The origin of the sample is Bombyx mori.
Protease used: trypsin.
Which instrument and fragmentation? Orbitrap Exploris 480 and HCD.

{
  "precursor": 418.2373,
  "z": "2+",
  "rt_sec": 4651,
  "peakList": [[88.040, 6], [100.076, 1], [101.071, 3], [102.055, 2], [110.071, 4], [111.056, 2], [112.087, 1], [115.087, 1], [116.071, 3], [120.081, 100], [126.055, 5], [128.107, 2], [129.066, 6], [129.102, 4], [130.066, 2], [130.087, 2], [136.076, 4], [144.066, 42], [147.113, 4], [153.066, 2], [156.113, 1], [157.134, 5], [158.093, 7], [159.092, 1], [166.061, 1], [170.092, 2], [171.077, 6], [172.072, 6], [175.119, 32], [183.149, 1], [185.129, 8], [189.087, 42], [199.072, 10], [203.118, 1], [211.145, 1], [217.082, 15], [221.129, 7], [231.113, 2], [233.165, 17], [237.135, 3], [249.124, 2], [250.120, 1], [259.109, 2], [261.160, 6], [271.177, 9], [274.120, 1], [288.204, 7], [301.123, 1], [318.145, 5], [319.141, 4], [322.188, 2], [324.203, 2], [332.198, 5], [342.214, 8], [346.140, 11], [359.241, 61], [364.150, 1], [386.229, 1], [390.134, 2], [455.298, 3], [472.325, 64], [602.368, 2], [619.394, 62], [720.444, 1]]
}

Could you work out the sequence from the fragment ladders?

Neutral precursor mass: 834.460 Da, from m/z 418.2373 at charge 2+.

y ladder, read from the C-terminal end, beginning with water plus a proton (19.018):
y1 175.119: +156.101 = R
y2 288.204: +113.085 = L/I
y3 359.241: +71.037 = A
y4 472.325: +113.084 = L/I
y5 619.394: +147.069 = F
y6 720.444: +101.050 = T
Gap from the last y ion to MH+: 115.02 = D

b ions in order from the N-terminus, measured from a proton (1.007):
b2 217.082: +216.075 = tentatively D + T, or E + S, order unknown
b3 364.150: +147.068 = F

The matched peptide is DTFIALR, calculated mass 834.460 Da. The ladders do not distinguish L from I.

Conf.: 0.99
Fragment matches:
- 88.04: a1
- 112.09: immonium R-NH3
- 120.08: immonium F
- 157.13: IA-CO internal
- 158.09: y1-NH3
- 175.12: y1
- 185.13: IA internal
- 189.09: a2
- 199.07: b2-H2O
- 217.08: b2
- 221.13: TF-CO internal
- 231.11: TF-H2O internal
- 233.17: FI-CO internal
- 249.12: TF internal
- 261.16: FI internal
- 271.18: y2-NH3
- 288.20: y2
- 332.20: FIA internal
- 342.21: y3-NH3
- 346.14: b3-H2O
- 359.24: y3
- 364.15: b3
- 455.30: y4-NH3
- 472.33: y4
- 602.37: y5-NH3
- 619.39: y5
- 720.44: y6